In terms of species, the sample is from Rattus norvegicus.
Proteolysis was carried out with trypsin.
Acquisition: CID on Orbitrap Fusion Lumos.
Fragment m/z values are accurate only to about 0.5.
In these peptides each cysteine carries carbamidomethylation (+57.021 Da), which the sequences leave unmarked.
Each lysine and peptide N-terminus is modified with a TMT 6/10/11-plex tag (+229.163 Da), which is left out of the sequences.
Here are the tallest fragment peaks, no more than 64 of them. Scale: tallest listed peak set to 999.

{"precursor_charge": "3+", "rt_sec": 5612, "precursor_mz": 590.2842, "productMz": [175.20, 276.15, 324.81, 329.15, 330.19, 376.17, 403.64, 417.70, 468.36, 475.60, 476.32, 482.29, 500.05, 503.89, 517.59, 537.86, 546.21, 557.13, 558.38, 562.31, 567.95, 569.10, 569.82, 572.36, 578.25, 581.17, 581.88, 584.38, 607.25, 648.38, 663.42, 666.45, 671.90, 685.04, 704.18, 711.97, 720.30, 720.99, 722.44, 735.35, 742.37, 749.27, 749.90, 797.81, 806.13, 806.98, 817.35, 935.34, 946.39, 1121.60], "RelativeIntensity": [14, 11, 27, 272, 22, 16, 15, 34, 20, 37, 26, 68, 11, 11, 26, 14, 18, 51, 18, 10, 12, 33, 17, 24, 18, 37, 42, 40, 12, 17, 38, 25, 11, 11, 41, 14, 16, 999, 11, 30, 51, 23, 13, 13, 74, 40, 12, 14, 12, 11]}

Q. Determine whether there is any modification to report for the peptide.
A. No reportable modification.

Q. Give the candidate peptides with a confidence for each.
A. FRDGEEAGAYDGPR
P(correct): 99%

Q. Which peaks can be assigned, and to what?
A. 329.15 y3 +GPR | 735.35 y7 | 324.81 b3++ +FRD | 417.70 b5++ +GE | 482.29 b6++ +E | 517.59 b7++ +A | 581.88 b9++ +GA | 663.42 b10++ +Y | 720.99 b11++ +D | 749.27 b12++ +G | 584.38 parent-H2O+++